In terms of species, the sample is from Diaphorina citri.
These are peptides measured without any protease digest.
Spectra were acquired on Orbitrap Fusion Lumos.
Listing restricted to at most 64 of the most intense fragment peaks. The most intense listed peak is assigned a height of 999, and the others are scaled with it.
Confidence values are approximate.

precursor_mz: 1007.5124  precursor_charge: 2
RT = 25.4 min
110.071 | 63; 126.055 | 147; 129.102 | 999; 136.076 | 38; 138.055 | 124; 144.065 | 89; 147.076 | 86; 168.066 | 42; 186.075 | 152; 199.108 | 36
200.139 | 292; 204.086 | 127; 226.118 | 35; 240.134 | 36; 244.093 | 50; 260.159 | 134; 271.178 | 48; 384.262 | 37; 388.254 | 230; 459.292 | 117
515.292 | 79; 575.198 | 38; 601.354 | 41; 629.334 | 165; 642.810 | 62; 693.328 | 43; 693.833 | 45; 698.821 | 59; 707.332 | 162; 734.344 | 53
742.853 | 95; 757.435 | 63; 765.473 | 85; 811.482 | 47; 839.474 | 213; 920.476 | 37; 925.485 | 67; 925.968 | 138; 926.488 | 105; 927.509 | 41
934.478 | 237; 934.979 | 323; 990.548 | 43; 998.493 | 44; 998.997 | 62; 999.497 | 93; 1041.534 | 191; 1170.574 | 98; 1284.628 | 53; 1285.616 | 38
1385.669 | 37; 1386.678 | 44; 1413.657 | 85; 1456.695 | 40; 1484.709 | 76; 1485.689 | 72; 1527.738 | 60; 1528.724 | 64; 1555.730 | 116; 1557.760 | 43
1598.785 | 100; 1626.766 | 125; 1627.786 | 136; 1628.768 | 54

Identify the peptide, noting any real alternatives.
VSATRNPISDENEAAAKIQ
Posterior probability: 99%

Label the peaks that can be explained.
y1 147.08
y2 260.16
y3 388.25
y4 459.29
b5 515.29
b6 629.33
b8 839.47
b10 1041.53
b11 1170.57
b12 1284.63
b12^2 642.81
b13 1413.66
b13^2 707.33
b14 1484.71
b14^2 742.85
b15 1555.73
b16 1626.77
b18^2 934.48
b3-H2O 240.13
b13-NH3^2 698.82
b14-NH3^2 734.34
b18-NH3^2 925.97
a8 811.48
a13 1385.67
a14 1456.70
a15 1527.74
prec-H2O^2 998.49
prec-NH3^2 999.00
internal AK 200.14
internal EN 244.09
internal AAK 271.18
internal AAKI 384.26
b18^2+i 934.98
prec-NH3^2+i 999.50
a13+i 1386.68

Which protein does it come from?
IQ domain-containing protein N (LOC103518168, A0A3Q0JFN5), residues 2 to 20.

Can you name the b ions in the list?
b5, b6, b8, b10, b11, b12, b13, b14, b15, b16 and b18.

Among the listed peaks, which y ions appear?
y1, y2, y3 and y4.

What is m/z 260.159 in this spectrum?
The peak at m/z 260.159 comes from y2, that is, the last 2 residues (IQ), charge 1+.